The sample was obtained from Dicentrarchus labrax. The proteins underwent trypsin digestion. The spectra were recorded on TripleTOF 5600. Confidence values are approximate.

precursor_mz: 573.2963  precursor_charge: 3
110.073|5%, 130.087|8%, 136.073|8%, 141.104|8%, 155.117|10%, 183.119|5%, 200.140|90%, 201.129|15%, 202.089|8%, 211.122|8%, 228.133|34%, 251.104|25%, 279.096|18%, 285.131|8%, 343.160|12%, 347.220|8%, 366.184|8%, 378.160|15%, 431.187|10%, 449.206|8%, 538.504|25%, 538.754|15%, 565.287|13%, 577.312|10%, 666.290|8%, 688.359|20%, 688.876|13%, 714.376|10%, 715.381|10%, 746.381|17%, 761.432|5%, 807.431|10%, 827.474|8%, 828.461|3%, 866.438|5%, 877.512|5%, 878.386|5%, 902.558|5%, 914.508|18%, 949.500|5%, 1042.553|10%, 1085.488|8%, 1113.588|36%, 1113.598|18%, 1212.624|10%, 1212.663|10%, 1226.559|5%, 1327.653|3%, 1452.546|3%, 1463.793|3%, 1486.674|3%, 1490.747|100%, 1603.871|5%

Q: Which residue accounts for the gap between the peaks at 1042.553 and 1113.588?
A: The separation is 71.035, consistent with alanine (A) at residue mass 71.037.

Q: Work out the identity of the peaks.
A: 577.31 y(5) | 714.38 y(6) | 827.47 y(7) | 914.51 y(8) | 1042.55 y(9) | 1113.59 y(10) | 1212.66 y(11) | 688.36 y(12)^2 | 1490.75 y(13) | 228.13 b(2) | 343.16 b(3) | 130.09 y(1)-17 | 200.14 a(2) | 251.10 internal DY-28 | 279.10 internal DY | 449.21 internal DYVA | 110.07 immonium H | 136.07 immonium Y

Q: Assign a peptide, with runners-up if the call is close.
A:
- NIDYVAQSIHETVTK 99%

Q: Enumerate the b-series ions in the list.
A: b2 and b3.

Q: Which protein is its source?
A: Aspartate aminotransferase (A0A8C4DXH3), residues 382 to 396 (not unique: other genes encoding it, 1).

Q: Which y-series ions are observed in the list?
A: y5, y6, y7, y8, y9, y10, y11, y12 and y13.

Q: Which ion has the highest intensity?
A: Ion: y(13). m/z: 1490.747. Corresponds to the last 13 residues (DYVAQSIHETVTK), charge 1+.